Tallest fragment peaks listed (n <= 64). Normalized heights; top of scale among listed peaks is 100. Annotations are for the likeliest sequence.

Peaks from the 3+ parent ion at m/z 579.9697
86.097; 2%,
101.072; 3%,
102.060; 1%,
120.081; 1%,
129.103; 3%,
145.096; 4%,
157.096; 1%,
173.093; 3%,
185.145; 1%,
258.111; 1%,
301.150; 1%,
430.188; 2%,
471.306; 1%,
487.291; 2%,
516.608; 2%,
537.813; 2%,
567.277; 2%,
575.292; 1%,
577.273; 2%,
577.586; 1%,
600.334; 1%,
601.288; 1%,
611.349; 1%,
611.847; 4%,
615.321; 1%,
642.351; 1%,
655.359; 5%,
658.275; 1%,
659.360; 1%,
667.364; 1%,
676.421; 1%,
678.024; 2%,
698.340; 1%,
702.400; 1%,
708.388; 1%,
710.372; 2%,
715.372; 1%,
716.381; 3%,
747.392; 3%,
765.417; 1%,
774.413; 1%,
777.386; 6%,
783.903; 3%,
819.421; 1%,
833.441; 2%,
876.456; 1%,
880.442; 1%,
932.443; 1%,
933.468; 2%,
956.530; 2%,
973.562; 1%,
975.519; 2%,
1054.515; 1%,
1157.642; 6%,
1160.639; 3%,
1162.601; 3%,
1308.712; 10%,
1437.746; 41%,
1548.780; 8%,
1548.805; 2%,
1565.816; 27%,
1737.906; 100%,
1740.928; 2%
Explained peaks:
| m/z | ion |
|---|---|
| 101.072 | immonium Q |
| 120.081 | immonium F |
| 145.096 | a2 |
| 173.093 | b2 |
| 301.150 | b3 |
| 430.188 | b4 |
| 487.291 | y8^2 |
| 537.813 | y9^2 |
| 611.349 | y10^2 |
| 676.421 | y5 |
| 710.372 | y12-H2O^2 |
| 774.413 | y13-H2O^2 |
| 956.530 | y8-NH3 |
| 973.562 | y8 |
| 1308.712 | y11 |
| 1437.746 | y12 |
| 1548.780 | y13-NH3 |
| 1565.816 | y13 |
| 1737.906 | precursor |
Rank 1: TAQESFTPEAFVVRR, secure
Error: +1.5 ppm; Intensity explained: 71%; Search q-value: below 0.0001; Precursor neutral mass: 1736.887 Da

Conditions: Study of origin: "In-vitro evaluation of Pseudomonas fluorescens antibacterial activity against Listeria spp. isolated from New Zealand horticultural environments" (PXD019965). The sample comes from Pseudomonas fluorescens. Sample details: material: cells; medium: BHI broth; time: 24 h growth; extract: whole-cell lysate, tryptic digest. Protein digestion was performed with trypsin. Instrument = TripleTOF 6600.